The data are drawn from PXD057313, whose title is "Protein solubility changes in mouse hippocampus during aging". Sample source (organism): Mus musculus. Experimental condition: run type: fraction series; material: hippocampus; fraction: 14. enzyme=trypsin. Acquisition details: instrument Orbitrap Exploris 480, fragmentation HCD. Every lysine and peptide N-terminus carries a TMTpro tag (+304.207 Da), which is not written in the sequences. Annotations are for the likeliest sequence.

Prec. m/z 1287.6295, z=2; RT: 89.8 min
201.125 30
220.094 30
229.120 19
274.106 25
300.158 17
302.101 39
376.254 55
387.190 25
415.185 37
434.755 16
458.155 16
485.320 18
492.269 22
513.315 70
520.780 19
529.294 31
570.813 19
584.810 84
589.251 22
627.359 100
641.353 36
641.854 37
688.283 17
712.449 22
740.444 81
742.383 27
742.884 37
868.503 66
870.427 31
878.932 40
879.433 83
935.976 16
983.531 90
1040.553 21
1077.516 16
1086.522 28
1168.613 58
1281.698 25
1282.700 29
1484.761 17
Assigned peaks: 220.09 (y2) | 376.25 (b1) | 513.32 (b2) | 627.36 (b3) | 740.44 (b4) | 868.50 (b5) | 983.53 (b6) | 1040.55 (b7) | 1168.61 (b8) | 1281.70 (b9) | 742.38 (b11^2) | 878.93 (b14^2) | 274.11 (y3-17) | 387.19 (y4-17) | 688.28 (y7-17) | 870.43 (b14-17^2) | 1077.52 (b18-17^2) | 485.32 (a2) | 712.45 (a4) | 201.13 (internal LS) | 229.12 (internal DL) | 300.16 (internal LGE) | 302.10 (internal GED) | 415.19 (internal DLGE) | 742.88 (b11^2+i) | 879.43 (b14^2+i) | 1282.70 (b9+i)
Proposed sequence: AHNLQDGQLSDTGDLGEDIASN
Estimated confidence: confident
Competing matches: none close
Mods: only the fixed ones
Chemical formula: C99[13C]7H169N29[15N]2O43
Mass error: +10.8 ppm
Protein's organism: Mus musculus
Precursor neutral mass: 2573.244 Da
Order not fixed by the main ion series: S10-D11, T12-D14, L15-A20, S21-N22